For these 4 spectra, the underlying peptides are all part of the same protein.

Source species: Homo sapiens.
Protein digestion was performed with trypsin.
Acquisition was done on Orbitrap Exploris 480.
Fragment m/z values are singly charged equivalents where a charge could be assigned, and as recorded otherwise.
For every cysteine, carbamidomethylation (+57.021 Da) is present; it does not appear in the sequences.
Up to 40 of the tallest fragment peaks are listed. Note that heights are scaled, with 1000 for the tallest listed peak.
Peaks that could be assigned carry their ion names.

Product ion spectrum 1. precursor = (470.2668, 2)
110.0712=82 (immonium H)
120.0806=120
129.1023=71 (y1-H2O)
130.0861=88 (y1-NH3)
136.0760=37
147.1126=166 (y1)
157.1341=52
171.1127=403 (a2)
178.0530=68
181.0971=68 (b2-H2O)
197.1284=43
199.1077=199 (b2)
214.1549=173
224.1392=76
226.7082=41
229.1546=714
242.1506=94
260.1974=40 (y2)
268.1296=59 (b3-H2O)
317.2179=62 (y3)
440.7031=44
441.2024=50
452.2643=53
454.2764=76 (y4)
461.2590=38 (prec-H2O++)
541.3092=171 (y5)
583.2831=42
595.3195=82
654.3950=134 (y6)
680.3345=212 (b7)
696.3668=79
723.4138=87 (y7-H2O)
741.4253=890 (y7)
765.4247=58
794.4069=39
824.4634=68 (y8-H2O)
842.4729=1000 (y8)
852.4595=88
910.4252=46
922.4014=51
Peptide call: PTSLSHGIK [99%]

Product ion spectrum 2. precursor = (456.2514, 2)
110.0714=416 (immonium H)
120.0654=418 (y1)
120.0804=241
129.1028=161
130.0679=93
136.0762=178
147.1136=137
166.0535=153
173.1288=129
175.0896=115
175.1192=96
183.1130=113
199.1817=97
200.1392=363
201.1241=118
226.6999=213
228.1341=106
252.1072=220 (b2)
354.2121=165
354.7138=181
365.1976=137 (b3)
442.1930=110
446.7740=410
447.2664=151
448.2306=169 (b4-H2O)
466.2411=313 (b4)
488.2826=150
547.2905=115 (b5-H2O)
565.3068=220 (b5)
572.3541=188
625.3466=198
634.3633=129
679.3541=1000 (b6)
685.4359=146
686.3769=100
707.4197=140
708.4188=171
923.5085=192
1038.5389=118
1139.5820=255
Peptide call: HNLTVNLT [99%]

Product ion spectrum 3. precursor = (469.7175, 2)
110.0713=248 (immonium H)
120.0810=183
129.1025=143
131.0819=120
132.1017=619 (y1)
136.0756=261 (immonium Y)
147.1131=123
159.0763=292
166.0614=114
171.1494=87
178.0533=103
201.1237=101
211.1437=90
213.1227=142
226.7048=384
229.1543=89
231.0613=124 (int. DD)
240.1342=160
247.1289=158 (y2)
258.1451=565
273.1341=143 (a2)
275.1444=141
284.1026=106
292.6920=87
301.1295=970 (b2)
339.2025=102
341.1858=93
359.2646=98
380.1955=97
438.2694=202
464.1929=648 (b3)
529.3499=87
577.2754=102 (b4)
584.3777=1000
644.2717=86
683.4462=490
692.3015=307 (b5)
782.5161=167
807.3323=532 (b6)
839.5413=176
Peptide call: YHYIDDL [98%]

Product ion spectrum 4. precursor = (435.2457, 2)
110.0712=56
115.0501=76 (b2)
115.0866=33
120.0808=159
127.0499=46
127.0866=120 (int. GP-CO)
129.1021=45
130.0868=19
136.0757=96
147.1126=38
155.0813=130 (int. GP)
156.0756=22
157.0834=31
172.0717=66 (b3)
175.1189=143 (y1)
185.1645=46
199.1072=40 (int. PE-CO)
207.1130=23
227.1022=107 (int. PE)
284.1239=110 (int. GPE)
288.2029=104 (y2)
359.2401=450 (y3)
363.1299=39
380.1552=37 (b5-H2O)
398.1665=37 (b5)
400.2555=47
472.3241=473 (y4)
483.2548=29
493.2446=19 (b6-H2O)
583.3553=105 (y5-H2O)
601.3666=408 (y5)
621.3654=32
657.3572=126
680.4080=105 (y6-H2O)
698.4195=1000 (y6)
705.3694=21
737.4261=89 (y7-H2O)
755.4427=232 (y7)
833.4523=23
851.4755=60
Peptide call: GGGPEIAIR [99%]

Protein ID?
Ubiquitin carboxyl-terminal hydrolase 20 (USP20, Q9Y2K6).

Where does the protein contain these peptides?
HNLTVNLT (70-77), PTSLSHGIK (210-218), YHYIDDL (746-752), GGGPEIAIR (881-889).

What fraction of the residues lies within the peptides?
The coverage comes to 33 of 914 residues, or 4%.